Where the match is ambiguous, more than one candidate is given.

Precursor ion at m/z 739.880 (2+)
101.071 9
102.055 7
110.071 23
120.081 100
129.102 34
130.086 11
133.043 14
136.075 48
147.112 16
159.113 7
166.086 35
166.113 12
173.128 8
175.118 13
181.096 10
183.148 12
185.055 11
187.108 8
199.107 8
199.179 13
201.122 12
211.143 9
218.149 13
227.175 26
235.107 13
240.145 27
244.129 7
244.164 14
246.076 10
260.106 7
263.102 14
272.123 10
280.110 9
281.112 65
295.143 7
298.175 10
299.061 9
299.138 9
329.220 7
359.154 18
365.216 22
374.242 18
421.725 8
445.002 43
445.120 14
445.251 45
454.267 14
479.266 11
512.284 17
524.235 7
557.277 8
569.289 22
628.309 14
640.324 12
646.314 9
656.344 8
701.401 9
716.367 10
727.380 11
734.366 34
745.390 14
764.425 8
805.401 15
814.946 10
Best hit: VTLTC[+57.0215]VAPLSGVDF, highly likely
PTMs: carbamidomethylation on C5
Explained intensity: 41%
Cleavages seen: 6 of 13
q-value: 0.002
From protein: Alpha-1B-glycoprotein (A1BG, P04217)
Location: 228-241
Species: Homo sapiens
Matched peaks:
101.071 9 ?
102.055 7 ?
110.071 23 ?
120.081 100 Imm-F
129.102 34 ?
130.086 11 ?
133.043 14 Imm-C(cam)
136.075 48 ?
147.112 16 ?
159.113 7 ?
166.086 35 y1
166.113 12 ?
173.128 8 a2
175.118 13 ?
181.096 10 ?
183.148 12 ?
185.055 11 ?
187.108 8 ?
199.107 8 ?
199.179 13 ?
201.122 12 b2
211.143 9 ?
218.149 13 ?
227.175 26 ?
235.107 13 ?
240.145 27 ?
244.129 7 internal SGV
244.164 14 ?
246.076 10 ?
260.106 7 ?
263.102 14 y2-H2O
272.123 10 internal GVD
280.110 9 ?
281.112 65 y2
295.143 7 ?
298.175 10 internal PLS
299.061 9 ?
299.138 9 ?
329.220 7 ?
359.154 18 internal SGVD
365.216 22 ?
374.242 18 ?
421.725 8 ?
445.002 43 ?
445.120 14 ?
445.251 45 ?
454.267 14 internal PLSGV
479.266 11 ?
512.284 17 ?
524.235 7 y5
557.277 8 b5-H2O
569.289 22 internal PLSGVD
628.309 14 ?
640.324 12 ?
646.314 9 ?
656.344 8 b6-H2O
701.401 9 ?
716.367 10 y7-H2O
727.380 11 b7-H2O
734.366 34 y7
745.390 14 b7
764.425 8 ?
805.401 15 y8
814.946 10 ?

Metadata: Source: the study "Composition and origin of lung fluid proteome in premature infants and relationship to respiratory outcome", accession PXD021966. Derived from Homo sapiens. Global proteomics of tracheal aspirate and plasma from intubated extremely premature infants with lung injury, to find the composition and origin of lung fluid proteins and candidate biomarkers of later respiratory outcome. This deposit contains tracheal aspirate and plasma runs from different infants. The proteins had been digested by trypsin. Fragmentation by HCD; spectra measured on Q Exactive.